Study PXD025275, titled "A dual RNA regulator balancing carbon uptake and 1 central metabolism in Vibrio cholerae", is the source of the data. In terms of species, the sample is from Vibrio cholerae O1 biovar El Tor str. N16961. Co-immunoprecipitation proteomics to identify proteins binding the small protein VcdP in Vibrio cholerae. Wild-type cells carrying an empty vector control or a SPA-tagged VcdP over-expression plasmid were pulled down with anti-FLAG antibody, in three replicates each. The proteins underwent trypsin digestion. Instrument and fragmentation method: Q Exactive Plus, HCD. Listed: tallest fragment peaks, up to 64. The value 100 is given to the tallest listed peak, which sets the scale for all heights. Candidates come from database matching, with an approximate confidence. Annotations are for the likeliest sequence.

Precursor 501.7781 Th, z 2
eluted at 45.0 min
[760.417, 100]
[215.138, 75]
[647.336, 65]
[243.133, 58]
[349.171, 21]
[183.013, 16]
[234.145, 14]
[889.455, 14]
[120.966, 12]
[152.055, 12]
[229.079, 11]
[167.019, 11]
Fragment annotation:
* 215.138 = a(2)
* 234.145 = y(2)
* 243.133 = b(2)
* 349.171 = y(3)
* 647.336 = y(6)
* 760.417 = y(7)
* 889.455 = y(8)
Call: IEIGQLDSK, 0.99
Modifications: none | Cleavages seen: 5 of 8 | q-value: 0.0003 | Protein's organism: Vibrio cholerae | Measured neutral mass: 1001.542 Da